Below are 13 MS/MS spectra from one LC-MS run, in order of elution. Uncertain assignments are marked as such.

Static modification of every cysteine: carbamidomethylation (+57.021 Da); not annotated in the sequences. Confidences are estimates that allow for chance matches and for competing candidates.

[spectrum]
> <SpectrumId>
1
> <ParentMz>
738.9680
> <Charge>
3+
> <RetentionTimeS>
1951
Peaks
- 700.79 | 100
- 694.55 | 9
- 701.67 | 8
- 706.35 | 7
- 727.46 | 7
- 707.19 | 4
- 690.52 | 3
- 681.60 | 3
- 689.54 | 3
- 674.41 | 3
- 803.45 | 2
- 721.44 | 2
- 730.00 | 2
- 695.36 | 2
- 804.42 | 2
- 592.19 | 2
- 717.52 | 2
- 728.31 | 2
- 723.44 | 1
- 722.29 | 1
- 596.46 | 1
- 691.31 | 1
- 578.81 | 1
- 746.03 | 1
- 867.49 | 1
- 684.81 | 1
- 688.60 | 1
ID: QAS(+79.97)DKEERPSQGDDSENSR
Probability: 0.85
Other possibilities: another sequence or form, probability 0.15
Peak identities:
y12^2+	674.41

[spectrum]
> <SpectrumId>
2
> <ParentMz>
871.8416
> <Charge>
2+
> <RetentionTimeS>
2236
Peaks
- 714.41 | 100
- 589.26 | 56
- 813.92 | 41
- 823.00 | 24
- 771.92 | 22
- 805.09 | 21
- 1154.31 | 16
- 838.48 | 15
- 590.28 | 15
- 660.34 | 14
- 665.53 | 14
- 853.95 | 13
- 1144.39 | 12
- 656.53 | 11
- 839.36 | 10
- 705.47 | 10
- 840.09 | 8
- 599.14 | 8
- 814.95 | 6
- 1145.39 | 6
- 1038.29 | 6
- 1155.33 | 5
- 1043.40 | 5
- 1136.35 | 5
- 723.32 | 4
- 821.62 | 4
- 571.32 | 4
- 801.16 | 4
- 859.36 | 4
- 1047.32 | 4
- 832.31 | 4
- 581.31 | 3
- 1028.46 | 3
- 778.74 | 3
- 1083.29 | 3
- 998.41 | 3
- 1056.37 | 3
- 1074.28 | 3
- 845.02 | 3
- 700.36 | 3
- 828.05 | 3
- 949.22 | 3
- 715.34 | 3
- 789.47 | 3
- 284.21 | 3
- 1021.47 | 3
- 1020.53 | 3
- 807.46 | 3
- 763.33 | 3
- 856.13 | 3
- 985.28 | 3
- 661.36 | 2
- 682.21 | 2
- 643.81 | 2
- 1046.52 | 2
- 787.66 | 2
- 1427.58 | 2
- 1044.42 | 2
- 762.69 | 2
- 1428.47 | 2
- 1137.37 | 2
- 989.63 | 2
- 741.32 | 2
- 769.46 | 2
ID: EADPGETS(+79.97)SEAPSETR
Probability: 0.55
Other possibilities: EADPGETSS(+79.97)EAPSETR, probability 0.45
Peak identities under the best match:
y5	589.26
y6	660.34
y7	789.47
y9	1043.40
y10	1144.39
y13	1427.58
y13^2+	714.41
y14^2+	771.92
y15^2+	807.46
b6	599.14
b7	700.36
b10	1083.29
b11	1154.31
y8-NH3	859.36
y10-H3PO4	1046.52
y13-H2O^2+	705.47
b6-H2O	581.31
b7-H2O	682.21
b8-H3PO4	769.46
b10-H3PO4	985.28
b11-H3PO4	1056.37
b11-H2O	1136.35
y13-H3PO4^2+ or y12^2+	665.53
precursor-H3PO4^2+	823.00
y5 iso1	590.28
y6 iso1	661.36
y9 iso1	1044.42
b11-H2O iso1	1137.37
y10 iso1	1145.39
b11 iso1	1155.33
y13 iso1	1428.47

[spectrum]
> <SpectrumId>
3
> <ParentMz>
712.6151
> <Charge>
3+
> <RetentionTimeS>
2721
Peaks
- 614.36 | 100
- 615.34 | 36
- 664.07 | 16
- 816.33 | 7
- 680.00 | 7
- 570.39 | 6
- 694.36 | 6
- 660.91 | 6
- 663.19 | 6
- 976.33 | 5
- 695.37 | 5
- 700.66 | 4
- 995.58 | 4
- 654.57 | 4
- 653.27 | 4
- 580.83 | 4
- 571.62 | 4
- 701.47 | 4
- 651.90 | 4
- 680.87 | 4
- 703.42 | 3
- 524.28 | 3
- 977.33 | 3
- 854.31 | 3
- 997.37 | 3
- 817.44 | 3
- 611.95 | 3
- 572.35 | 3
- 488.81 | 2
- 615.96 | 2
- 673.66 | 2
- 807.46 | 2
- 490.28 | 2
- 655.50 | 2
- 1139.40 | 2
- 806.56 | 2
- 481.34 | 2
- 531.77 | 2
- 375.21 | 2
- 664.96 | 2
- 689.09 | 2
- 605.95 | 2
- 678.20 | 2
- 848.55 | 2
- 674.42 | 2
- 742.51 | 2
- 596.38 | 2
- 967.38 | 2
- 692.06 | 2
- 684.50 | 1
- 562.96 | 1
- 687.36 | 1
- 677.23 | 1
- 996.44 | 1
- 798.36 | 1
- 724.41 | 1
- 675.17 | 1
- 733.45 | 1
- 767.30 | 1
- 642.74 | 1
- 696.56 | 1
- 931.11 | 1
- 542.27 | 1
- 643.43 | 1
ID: TTRS(+79.97)PDTSAYCYETM(+15.99)EK
Probability: 0.60
Other possibilities: TTRSPDTS(+79.97)AYCYETM(+15.99)EK, probability 0.20; TTRSPDT(+79.97)SAYCYETM(+15.99)EK, probability 0.10
Peak identities under the best match:
y4	524.28
y5	653.27
y6	816.33
y7	976.33
y7^2+	488.81
y8	1139.40
y8^2+	570.39
b9	997.37
b10^2+	580.83
b11^2+	660.91
b16^2+	995.58
b16^3+	664.07
b11-H3PO4^2+	611.95
y6 iso1	817.44
y7 iso1	977.33

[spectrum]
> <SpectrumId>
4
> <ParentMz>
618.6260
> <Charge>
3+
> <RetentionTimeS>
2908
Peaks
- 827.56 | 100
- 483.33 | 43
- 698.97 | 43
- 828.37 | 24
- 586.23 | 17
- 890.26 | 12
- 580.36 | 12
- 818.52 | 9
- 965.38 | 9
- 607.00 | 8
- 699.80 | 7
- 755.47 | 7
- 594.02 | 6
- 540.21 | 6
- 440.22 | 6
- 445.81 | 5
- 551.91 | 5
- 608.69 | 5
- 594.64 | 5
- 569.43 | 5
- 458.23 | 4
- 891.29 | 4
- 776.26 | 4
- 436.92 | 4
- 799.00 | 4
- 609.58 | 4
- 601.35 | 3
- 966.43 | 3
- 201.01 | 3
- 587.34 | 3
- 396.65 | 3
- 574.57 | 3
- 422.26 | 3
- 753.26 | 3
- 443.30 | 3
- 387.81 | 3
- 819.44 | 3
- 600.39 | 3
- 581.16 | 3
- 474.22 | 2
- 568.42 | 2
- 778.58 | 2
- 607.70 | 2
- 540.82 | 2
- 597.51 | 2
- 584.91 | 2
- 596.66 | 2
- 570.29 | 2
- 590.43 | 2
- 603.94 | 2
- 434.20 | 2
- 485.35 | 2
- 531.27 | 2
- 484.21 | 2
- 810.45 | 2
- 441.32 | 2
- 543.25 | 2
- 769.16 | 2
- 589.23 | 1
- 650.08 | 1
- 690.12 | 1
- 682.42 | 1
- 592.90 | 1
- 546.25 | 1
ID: SIGSLPEREPS(+79.97)ASTSQK
Probability: 0.45
Other possibilities: SIGSLPEREPSASTS(+79.97)QK, probability 0.30; SIGSLPEREPSAST(+79.97)SQK, probability 0.15; SIGSLPEREPSAS(+79.97)TSQK, probability 0.10
Peak identities under the best match:
y8^2+	443.30
y12^2+	698.97
y13^2+	755.47
y14^2+	799.00
y15^2+	827.56
b2	201.01
b5	458.23
y11-H3PO4^2+	601.35
y15-H3PO4^2+	778.58
y15-H2O^2+	818.52
b5-H2O	440.22
b11-H3PO4^2+	568.42
b5-H2O iso1	441.32

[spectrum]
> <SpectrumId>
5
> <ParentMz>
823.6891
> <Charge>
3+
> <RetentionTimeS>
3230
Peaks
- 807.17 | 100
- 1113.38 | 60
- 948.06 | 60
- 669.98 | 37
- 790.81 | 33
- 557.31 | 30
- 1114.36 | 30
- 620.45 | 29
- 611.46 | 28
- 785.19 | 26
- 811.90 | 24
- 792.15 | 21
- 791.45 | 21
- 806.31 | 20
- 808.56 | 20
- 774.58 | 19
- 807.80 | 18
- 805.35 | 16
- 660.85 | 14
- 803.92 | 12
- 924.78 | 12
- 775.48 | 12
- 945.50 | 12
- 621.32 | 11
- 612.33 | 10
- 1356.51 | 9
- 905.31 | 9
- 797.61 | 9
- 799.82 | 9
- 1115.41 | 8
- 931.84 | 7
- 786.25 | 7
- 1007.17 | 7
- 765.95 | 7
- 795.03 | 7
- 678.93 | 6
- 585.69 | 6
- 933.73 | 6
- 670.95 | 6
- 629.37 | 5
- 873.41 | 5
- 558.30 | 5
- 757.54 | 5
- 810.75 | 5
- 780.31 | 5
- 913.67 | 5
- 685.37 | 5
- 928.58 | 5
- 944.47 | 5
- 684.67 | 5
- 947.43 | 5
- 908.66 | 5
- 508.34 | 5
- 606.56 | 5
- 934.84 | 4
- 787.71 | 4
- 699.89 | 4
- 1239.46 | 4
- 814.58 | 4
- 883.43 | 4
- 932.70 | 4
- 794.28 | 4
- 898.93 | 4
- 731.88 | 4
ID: ETRTSSES(+79.97)IVSVPASSTSGS(+79.97)PSR
Probability: 0.40
Other possibilities: ETRTSSES(+79.97)IVSVPASSTS(+79.97)GSPSR, probability 0.15; ETRTSSES(+79.97)IVSVPASSTSGSPS(+79.97)R, probability 0.05; ETRTSS(+79.97)ESIVSVPASSTSGS(+79.97)PSR, probability 0.05; another sequence or form, probability 0.35
Peak identities under the best match:
y9	945.50
y11	1113.38
y11^2+	557.31
y14^2+	699.89
y18^2+	948.06
b11^2+	629.37
b12	1356.51
b15^2+	806.31
y18-H3PO4^2+	898.93
b11-H2O^2+	620.45
b15-H3PO4^2+	757.54
b15-H2O^2+	797.61
b20-H3PO4^2+	1007.17
y6 or b12-H2O^2+	669.98
y11 iso1	1114.36

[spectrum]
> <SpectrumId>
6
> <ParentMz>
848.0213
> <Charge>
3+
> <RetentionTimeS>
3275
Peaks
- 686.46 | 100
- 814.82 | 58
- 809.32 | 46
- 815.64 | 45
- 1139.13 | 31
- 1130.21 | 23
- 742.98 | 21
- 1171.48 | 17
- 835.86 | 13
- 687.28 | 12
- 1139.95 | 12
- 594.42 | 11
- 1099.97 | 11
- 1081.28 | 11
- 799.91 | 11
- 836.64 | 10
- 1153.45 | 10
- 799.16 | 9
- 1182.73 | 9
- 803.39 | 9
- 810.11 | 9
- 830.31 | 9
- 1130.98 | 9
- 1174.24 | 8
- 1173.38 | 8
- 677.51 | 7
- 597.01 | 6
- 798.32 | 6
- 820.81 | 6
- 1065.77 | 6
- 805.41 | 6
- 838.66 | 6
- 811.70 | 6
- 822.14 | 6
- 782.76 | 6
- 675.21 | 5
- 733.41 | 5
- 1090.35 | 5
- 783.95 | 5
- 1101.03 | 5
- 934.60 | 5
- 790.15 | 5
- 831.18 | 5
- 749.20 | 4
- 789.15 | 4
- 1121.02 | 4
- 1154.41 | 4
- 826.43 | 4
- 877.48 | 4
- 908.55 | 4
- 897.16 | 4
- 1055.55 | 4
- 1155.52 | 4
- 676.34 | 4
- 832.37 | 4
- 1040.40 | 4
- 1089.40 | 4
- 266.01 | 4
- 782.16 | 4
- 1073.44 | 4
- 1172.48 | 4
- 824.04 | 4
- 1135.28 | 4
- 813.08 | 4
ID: TLSQS(+79.97)SESGTLPSGPPGHTM(+15.99)EVSC
Probability: 0.20
Other possibilities: TLSQSSESGT(+79.97)LPSGPPGHTM(+15.99)EVSC, probability 0.20; TLS(+79.97)QSSESGTLPSGPPGHTM(+15.99)EVSC, probability 0.20; TLSQSSES(+79.97)GTLPSGPPGHTM(+15.99)EVSC, probability 0.15; another sequence or form, probability 0.25
Peak identities under the best match:
y2	266.01
y11^2+	594.42
y13^2+	686.46
y14^2+	742.98
y16^2+	822.14
y21^2+	1121.02
b11	1171.48
b22^2+	1139.13
b23^2+	1182.73
b11-H3PO4	1073.44
b11-H2O	1153.45
b22-H2O^2+ or y10	1130.21
b11 iso1	1172.48

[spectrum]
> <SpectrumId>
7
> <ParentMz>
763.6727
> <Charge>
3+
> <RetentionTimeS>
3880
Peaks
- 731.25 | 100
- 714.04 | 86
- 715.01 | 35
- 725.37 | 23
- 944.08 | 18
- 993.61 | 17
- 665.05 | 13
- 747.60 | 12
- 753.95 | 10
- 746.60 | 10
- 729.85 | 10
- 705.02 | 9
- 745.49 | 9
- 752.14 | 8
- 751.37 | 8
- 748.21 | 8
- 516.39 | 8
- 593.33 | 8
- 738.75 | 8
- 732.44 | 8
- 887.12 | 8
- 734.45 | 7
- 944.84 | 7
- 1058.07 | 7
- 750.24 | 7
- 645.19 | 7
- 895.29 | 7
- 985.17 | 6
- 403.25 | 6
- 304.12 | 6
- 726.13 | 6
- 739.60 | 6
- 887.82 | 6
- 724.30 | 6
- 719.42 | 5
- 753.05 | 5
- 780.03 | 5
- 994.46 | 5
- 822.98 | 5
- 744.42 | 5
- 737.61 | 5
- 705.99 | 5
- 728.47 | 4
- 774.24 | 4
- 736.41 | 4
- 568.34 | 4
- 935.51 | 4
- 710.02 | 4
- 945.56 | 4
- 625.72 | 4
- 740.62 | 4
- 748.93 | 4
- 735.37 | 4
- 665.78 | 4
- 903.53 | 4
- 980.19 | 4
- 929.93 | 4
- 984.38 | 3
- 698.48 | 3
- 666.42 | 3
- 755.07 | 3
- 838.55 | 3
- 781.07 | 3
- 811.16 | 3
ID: RGLVAAYSGDS(+79.97)DNEEELVER
Probability: 0.75
Other possibilities: RGLVAAYS(+79.97)GDSDNEEELVER, probability 0.20
Peak identities under the best match:
y2	304.12
y3	403.25
y4	516.39
y7	903.53
y12^2+	736.41
b6	568.34
b15^2+	822.98
b17^2+	944.08
b18^2+	993.61
b16-H3PO4^2+	838.55
precursor-H3PO4^3+	731.25

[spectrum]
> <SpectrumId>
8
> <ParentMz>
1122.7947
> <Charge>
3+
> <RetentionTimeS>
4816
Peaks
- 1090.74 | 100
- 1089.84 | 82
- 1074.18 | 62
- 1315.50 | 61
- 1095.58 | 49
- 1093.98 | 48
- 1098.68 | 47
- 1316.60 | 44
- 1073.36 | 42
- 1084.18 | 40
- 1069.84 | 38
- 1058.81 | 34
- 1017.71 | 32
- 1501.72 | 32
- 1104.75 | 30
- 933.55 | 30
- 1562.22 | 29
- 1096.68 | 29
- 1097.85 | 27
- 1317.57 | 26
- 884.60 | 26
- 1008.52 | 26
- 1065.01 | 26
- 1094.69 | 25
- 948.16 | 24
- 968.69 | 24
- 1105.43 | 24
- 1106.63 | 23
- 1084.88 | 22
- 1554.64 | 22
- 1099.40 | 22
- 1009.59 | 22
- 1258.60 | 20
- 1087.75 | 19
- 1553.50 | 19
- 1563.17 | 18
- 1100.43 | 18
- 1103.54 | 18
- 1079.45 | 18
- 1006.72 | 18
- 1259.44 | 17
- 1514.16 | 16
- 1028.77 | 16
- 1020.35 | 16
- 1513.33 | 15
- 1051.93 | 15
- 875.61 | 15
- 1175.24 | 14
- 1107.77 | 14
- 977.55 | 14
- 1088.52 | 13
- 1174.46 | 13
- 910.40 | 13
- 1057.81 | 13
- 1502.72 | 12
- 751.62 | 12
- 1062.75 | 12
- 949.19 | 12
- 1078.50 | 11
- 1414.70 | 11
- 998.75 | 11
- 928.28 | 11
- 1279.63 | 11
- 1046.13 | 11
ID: ESESSDHPPM(+15.99)VS(+79.97)EEDISVGYSTFQDCLPK
Probability: 0.25
Other possibilities: ES(+79.97)ESSDHPPM(+15.99)VSEEDISVGYSTFQDCLPK, probability 0.20; ESES(+79.97)SDHPPM(+15.99)VSEEDISVGYSTFQDCLPK, probability 0.20; ESESS(+79.97)DHPPM(+15.99)VSEEDISVGYSTFQDCLPK, probability 0.20
Peak identities under the best match:
y8	1008.52
y9	1095.58
y10	1258.60
y11	1315.50
y12	1414.70
y13	1501.72
y13^2+	751.62
b16^2+	933.55
b16-H3PO4^2+	884.60
b18-H2O^2+	1017.71
b19-H2O^2+	1046.13
b20-H3PO4^2+	1087.75
b27-H3PO4^2+	1513.33
precursor-H3PO4^3+	1089.84
y9 iso1	1096.68
y10 iso1	1259.44
y11 iso1	1316.60
y13 iso1	1502.72

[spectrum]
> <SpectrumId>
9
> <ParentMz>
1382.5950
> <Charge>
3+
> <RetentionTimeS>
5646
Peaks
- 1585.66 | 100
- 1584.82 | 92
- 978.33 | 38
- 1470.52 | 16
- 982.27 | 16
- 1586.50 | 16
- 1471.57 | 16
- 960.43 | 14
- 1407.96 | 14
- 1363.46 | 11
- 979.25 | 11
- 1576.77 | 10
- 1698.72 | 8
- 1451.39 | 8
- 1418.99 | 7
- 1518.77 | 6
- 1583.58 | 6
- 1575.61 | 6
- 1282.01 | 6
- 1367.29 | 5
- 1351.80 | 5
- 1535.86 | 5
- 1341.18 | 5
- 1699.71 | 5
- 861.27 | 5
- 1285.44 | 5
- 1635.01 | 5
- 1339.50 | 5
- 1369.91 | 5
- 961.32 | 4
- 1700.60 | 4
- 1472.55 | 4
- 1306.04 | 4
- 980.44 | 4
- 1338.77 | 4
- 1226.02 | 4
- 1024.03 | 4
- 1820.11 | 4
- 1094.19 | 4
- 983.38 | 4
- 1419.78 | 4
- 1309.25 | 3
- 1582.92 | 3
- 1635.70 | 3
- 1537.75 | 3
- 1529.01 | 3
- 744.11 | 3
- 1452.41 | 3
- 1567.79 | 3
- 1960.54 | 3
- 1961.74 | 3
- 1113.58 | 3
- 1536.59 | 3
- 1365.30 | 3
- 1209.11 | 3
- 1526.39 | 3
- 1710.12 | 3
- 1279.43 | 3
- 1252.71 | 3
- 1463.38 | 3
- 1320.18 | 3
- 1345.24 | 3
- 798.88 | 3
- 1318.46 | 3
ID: SESGEEM(+15.99)LVPFQDAPVEVEENTELPDYLPEDES(+79.97)PTK
Probability: 0.80
Other possibilities: SESGEEM(+15.99)LVPFQDAPVEVEENTELPDYLPEDESPT(+79.97)K, probability 0.05
Peak identities under the best match:
y8	982.27
y12	1470.52
y13	1583.58
y23^2+	1341.18
y27^2+	1584.82
b9	978.33
b14	1536.59
b23^2+	1282.01
y19-H3PO4^2+	1094.19
y28-H3PO4^2+	1585.66
b8-H2O	861.27
b9-H2O	960.43
b9-H2O iso1	961.32
b9 iso1	979.25
y8 iso1	983.38
y12 iso1	1471.57
b14 iso1	1537.75

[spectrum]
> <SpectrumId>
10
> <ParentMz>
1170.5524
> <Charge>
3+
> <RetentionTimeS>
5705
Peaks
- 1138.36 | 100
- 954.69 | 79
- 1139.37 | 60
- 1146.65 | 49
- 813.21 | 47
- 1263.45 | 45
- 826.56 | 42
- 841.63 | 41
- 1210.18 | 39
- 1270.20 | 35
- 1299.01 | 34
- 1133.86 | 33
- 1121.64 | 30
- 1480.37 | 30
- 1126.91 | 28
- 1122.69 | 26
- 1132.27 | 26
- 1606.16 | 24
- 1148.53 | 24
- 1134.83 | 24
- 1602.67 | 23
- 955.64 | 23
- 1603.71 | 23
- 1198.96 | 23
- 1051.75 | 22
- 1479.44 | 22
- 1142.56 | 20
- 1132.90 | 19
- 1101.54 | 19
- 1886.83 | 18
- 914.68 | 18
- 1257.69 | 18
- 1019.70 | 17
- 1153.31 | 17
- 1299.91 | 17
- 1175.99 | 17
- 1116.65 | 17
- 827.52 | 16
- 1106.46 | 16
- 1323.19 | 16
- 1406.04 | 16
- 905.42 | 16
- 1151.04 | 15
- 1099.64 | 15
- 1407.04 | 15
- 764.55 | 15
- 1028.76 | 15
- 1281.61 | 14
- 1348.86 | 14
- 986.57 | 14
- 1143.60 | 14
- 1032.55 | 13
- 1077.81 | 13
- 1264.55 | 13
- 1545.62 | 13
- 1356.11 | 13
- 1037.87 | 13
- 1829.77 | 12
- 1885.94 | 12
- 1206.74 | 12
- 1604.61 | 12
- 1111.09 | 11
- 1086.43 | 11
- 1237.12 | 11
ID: GLEPGVFTLAEEDDEPEGPPGS(+79.97)PGPEPQTVLLR
Probability: 0.90
Other possibilities: none
Peak identities:
y7	826.56
y11	1206.74
y15^2+	813.21
y16^2+	841.63
y18^2+	954.69
y21^2+	1133.86
y22^2+	1198.96
y23^2+	1263.45
y24^2+	1299.01
y27^2+	1479.44
y30^2+	1606.16
b9	914.68
b15	1602.67
b18	1885.94
y26^2+ or b28-H3PO4^2+	1406.04
precursor-H3PO4^3+	1138.36
y7 iso1	827.52
b15 iso1	1603.71

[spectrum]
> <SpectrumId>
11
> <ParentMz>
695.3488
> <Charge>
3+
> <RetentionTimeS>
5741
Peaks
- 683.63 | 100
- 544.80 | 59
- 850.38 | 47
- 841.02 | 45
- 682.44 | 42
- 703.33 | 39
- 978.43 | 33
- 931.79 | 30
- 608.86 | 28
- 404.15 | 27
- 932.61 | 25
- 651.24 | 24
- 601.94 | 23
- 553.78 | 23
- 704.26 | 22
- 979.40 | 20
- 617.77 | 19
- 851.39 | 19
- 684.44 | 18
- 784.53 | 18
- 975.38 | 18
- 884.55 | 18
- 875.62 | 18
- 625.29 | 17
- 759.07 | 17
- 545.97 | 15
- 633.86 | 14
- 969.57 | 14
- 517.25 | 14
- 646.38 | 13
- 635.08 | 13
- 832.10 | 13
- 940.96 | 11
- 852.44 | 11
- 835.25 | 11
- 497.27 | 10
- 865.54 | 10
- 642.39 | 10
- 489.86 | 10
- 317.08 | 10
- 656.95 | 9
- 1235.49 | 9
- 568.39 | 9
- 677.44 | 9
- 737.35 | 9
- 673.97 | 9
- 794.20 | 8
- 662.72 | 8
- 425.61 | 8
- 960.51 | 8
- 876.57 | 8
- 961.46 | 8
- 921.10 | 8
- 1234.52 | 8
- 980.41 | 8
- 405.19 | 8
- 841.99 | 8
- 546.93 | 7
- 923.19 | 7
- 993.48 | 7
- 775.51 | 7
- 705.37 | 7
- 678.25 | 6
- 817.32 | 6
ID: QLS(+79.97)PESLGTLQFGELSLGK
Probability: 0.98
Other possibilities: none
Peak identities:
y3	317.08
y4	404.15
y5	517.25
y6	646.38
y7	703.33
y8	850.38
y9^2+	489.86
y12^2+	625.29
b7	835.25
b9	993.48
b9^2+	497.27
b10^2+	553.78
b11	1234.52
b11^2+	617.77
b14^2+	784.53
b15^2+	841.02
b16^2+	884.55
b17^2+	940.96
b7-H3PO4	737.35
b7-H2O	817.32
b8-H3PO4	794.20
b9-H2O	975.38
b10-H2O^2+	544.80
b11-H2O^2+	608.86
b12-H3PO4^2+	642.39
b14-H2O^2+	775.51
b18-H2O^2+ or y9-H2O	960.51
b18^2+ or y18-H2O^2+	969.57
y9 or y18^2+	978.43
precursor-H3PO4^3+	662.72
y4 iso1	405.19
y7 iso1	704.26
y8 iso1	851.39

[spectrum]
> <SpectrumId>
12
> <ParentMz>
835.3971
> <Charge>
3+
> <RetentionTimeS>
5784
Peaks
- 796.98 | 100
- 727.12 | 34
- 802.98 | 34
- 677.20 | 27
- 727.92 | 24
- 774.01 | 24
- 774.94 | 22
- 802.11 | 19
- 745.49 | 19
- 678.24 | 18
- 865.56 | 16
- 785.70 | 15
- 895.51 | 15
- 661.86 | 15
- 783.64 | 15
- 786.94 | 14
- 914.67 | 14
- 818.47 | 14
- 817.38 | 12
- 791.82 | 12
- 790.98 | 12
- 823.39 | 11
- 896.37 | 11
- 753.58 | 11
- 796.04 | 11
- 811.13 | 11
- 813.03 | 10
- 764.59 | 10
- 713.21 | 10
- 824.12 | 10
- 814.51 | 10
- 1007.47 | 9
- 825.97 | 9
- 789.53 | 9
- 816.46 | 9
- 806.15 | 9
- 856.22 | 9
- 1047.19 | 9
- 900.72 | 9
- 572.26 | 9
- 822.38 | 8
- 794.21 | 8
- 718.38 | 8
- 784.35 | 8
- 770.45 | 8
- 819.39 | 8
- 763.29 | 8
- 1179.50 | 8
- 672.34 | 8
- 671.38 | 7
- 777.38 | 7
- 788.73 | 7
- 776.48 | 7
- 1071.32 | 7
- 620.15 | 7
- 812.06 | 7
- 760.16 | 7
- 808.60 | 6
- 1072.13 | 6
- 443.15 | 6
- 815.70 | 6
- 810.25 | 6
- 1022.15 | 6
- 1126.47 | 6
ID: LALLIHNDS(+79.97)LTS(+79.97)LIYGEQSEK
Probability: 0.55
Other possibilities: LALLIHNDS(+79.97)LT(+79.97)SLIYGEQSEK, probability 0.20; LALLIHNDSLT(+79.97)S(+79.97)LIYGEQSEK, probability 0.15; another sequence or form, probability 0.10
Peak identities under the best match:
y5	620.15
y6	677.20
b13^2+	776.48
b15^2+	914.67
b17^2+	1007.47
b20^2+	1179.50
y7-H2O	822.38
y7-NH3	823.39
y14-H3PO4^2+	816.46
b13-H3PO4^2+	727.12
b14-H2O^2+	824.12
y14^2+ or b15-H3PO4^2+	865.56
precursor-H3PO4^3+	802.98

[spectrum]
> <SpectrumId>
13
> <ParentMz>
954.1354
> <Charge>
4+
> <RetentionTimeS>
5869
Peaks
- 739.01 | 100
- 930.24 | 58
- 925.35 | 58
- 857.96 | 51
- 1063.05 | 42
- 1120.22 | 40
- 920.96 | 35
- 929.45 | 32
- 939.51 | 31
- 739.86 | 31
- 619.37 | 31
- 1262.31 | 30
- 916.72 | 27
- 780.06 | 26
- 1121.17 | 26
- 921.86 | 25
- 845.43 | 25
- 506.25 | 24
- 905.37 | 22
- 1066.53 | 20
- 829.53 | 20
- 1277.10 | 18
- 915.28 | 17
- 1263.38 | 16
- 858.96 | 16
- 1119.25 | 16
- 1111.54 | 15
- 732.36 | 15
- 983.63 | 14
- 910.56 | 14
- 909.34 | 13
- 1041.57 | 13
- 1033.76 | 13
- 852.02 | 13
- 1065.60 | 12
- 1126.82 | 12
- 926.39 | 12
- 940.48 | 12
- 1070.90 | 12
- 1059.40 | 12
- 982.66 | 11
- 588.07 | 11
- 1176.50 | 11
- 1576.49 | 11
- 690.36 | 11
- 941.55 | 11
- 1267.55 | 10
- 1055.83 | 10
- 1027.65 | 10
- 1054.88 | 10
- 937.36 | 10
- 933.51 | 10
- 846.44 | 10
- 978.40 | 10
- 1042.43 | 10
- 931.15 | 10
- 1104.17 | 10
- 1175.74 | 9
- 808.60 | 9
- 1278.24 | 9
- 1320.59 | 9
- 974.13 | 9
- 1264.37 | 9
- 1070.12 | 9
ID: AEEEECENDGVGGSLLCSYGT(+79.97)PPDS(+79.97)PGNLLSFPR
Probability: 0.85
Other possibilities: another sequence or form, probability 0.15
Peak identities:
y4	506.25
y5	619.37
y6	732.36
y13^2+	739.01
y15^2+	857.96
y16^2+	939.51
y18^2+	1063.05
y20^2+	1176.50
b5	588.07
b11	1262.31
b15	1576.49
b17^2+	925.35
b19-H2O^2+	1041.57
y12^2+ or y13-H3PO4^2+	690.36
y14^2+ or y7-NH3	829.53
precursor-H3PO4^4+	929.45
b11 iso1	1263.38

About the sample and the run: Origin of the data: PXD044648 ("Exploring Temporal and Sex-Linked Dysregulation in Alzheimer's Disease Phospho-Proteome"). The sample originates from Mus musculus. Hippocampus lysed in 2% SDS with protease/phosphatase inhibitors, FASP digestion with LysC/trypsin, C18 desalting, TiO2 phosphopeptide enrichment; 300 ng injected, randomized; NanoAcquity UPLC with Orbitrap Elite LC-MS/MS. Sample details: material: hippocampus; time: 9 months of age; extract: TiO2-enriched phosphopeptides. enzyme=trypsin. Mass spectrometer: LTQ Orbitrap Elite. Fragmentation method: CID. The fragment scans are low resolution (about ±0.5 m/z).